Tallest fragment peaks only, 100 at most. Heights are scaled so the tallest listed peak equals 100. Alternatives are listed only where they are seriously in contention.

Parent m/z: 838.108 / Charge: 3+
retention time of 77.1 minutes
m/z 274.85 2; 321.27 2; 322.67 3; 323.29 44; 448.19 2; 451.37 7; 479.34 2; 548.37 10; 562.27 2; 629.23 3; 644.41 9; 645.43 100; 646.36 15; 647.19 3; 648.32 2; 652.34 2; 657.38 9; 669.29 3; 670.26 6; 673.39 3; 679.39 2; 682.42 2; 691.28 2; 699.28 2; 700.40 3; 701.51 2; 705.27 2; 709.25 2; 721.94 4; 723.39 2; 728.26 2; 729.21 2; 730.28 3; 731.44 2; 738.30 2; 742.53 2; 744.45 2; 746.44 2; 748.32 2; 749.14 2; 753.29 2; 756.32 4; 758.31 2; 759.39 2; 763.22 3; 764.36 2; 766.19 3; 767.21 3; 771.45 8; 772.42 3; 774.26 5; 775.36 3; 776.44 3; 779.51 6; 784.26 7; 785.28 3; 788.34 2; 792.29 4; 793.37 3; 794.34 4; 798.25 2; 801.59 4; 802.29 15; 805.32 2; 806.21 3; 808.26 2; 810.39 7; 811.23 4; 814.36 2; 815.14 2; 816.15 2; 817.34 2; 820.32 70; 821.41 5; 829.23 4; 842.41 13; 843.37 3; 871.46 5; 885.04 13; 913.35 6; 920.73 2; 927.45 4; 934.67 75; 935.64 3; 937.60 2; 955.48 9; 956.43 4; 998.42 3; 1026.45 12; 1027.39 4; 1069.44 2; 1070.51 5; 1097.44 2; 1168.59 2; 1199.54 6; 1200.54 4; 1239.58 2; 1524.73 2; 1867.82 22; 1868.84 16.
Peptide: LADSEIAAALDEPEVDEVPPK(tmtpro)
Match confidence: near certain
Modifications: a TMTpro tag on K21; Calculated mass: 2511.2917 Da; Matched intensity: 68%; Bond coverage: 13 of 20; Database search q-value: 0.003; Neutral mass: 2511.302 Da; Order not fixed by the main ion series: L1-I6, P13-V15
Annotated peaks: y3(2+) 323.29, y1 451.37, y2 548.37, b6 629.23, y3 645.43, y3 M+1 646.36, y9(2+) 657.38, b7 700.40, b7 M+1 701.51, y10(2+) 721.94, y4 744.45, b8 771.45, b8 M+1 772.42, y11(2+) 779.51, b16(2+) 820.32, b9 842.41, b9 M+1 843.37, y13(2+) 871.46, b17(2+) 885.04, b18(2+) 934.67, b10 955.48, b10 M+1 956.43, b11 1070.51, b12 1199.54, b12 M+1 1200.54, b15 1524.73, b18 1867.82, b18 M+1 1868.84

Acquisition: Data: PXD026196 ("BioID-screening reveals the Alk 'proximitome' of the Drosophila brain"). Organism of origin: Drosophila melanogaster. Streptavidin pull-down of biotinylated proteins from larval brains, on-bead LysC/trypsin digestion, TMTpro labelling, high-pH reversed-phase fractionation; nanoLC C18 on Orbitrap Fusion Lumos, data-dependent SPS-MS3 reporter quantitation. Conditions of this sample: material: larval brain; extract: streptavidin pull-down of biotinylated proteins. Digestion protease: trypsin. Run on Orbitrap Fusion Lumos, fragmented with CID. The fragment scans are low resolution (about ±0.5 m/z).